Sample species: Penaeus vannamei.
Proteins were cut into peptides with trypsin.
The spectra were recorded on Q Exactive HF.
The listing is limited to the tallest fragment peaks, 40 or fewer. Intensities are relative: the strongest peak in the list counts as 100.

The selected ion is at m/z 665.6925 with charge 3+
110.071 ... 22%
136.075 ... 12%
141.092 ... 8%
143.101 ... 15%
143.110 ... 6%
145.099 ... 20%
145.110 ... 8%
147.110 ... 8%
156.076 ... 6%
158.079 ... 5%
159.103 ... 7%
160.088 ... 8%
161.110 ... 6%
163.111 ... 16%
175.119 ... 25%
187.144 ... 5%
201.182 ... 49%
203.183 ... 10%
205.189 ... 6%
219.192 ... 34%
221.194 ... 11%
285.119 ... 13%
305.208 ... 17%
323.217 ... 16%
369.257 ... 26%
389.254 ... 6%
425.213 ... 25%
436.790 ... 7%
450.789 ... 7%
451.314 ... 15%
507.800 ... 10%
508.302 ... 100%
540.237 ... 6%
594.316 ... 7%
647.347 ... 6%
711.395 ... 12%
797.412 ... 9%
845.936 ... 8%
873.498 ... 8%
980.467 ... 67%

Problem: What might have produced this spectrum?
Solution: [iTRAQ8plex]-K[iTRAQ8plex]YDPTIEDSYR
How sure: 99%

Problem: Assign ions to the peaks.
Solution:
508.302  b3++
980.467  y8
369.257  b1++
425.213  y3
175.119  y1
136.075  imm(Y)
450.789  b2++
540.237  y4

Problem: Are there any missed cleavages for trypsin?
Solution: 1; cleavage was missed after K1.

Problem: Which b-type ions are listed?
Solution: b1, b2 and b3.

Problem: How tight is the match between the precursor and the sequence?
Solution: The m/z should be 665.6930 in theory, so the error is -0.7 ppm.